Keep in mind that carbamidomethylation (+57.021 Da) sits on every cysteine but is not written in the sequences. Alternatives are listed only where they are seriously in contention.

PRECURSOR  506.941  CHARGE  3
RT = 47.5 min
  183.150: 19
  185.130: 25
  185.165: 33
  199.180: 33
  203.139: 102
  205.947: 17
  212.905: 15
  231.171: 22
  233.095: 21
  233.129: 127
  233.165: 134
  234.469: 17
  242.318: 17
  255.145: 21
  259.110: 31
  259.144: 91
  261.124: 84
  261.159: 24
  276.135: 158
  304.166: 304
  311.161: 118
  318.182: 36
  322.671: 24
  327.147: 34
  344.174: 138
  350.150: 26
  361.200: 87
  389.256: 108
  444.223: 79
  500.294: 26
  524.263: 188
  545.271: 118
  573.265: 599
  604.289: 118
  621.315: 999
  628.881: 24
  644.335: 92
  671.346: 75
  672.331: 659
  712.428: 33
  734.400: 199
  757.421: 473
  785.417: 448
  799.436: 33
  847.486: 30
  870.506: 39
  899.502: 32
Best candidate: TARDEVILPYWR (0.99)
Modified residues: none
Elemental formula: C70H107N19O19
Cleavages seen: 7 of 11
Precursor neutral mass: 1517.801 Da
Peak annotations: 233.129 int(PY-CO), 261.124 int(PY), 311.161 y4(2+), 344.174 y2-NH3, 350.150 int(YW), 361.200 y2, 444.223 b4, 524.263 y3, 545.271 a5, 573.265 b5, 604.289 y4-NH3, 621.315 y4, 644.335 a6, 672.331 b6, 734.400 y5, 757.421 a7, 785.417 b7, 847.486 y6

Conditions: Urea denaturation, TCEP reduction, chloroacetamide alkylation, LysC and trypsin digestion, C18 stage-tip desalting; nanoLC (C18, 120 min gradient) on Q Exactive, DDA, HCD. The sample: organism: Escherichia coli prey with Bdellovibrio bacteriovorus predator; strain: B. bacteriovorus HD100 Δbd0875 on E. coli S17-1; material: empty bdelloplasts enriched by Percoll gradient; genotype: predator deletion of bd0875 (MIDAS adhesin). Proteins were subjected to digestion with trypsin. These are HCD spectra acquired on Q Exactive.